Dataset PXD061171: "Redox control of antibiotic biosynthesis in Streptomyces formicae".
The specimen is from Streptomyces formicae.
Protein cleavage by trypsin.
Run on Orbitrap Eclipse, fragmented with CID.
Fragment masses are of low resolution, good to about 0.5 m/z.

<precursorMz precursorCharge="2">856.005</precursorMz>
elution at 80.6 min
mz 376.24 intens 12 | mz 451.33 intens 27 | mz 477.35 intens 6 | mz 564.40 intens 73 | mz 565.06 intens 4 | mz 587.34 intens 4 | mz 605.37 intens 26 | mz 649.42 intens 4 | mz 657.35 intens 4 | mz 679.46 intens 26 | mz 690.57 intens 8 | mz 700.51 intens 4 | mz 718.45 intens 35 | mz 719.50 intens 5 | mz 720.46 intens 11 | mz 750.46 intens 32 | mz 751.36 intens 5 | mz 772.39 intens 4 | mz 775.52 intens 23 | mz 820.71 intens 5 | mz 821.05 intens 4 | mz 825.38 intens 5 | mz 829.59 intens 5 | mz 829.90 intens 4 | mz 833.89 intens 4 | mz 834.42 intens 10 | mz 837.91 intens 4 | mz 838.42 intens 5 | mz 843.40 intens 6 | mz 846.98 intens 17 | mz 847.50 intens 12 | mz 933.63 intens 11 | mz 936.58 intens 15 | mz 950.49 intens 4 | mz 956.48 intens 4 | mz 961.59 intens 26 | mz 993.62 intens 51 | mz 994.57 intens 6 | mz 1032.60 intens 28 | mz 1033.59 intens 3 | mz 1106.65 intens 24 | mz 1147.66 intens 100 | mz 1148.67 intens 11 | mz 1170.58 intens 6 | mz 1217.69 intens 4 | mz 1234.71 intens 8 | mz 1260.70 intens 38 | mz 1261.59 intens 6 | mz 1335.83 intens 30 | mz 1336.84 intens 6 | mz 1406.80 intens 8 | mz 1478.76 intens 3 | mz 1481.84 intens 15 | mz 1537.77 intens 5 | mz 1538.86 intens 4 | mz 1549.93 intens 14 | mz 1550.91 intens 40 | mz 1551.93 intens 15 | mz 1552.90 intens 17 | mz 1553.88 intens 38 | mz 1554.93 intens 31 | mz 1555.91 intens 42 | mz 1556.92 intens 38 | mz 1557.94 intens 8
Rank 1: [TMTpro]-ATQLGWADLK[TMTpro] (0.99)
PTMs: a TMTpro tag on the N-terminus and a TMTpro tag on K10
Formula: C66[13C]14H129N15[15N]4O21
Calculated monoisotopic mass: 1709.9962 Da
Intensity explained: 64%
Bonds covered: 9 of 9
Organism: Streptomyces formicae
Precursor neutral mass: 1709.995 Da
Stretches of unproven order: none
Peak identities: 376.24 b1+, 451.33 y1+, 477.35 b2+, 564.40 y2+, 587.34 b3-H2O+, 605.37 b3+, 679.46 y3+, 690.57 a4+, 700.51 b4-H2O+, 718.45 b4+, 719.50 b4+ iso1, 750.46 y4+, 751.36 y4+ iso1, 775.52 b5+, 846.98 parent-H2O++, 933.63 a6+, 936.58 y5+, 961.59 b6+, 993.62 y6+, 994.57 y6+ iso1, 1032.60 b7+, 1033.59 b7+ iso1, 1106.65 y7+, 1147.66 b8+, 1148.67 b8+ iso1, 1217.69 y8-NH3+, 1234.71 y8+, 1260.70 b9+, 1261.59 b9+ iso1, 1335.83 y9+, 1336.84 y9+ iso1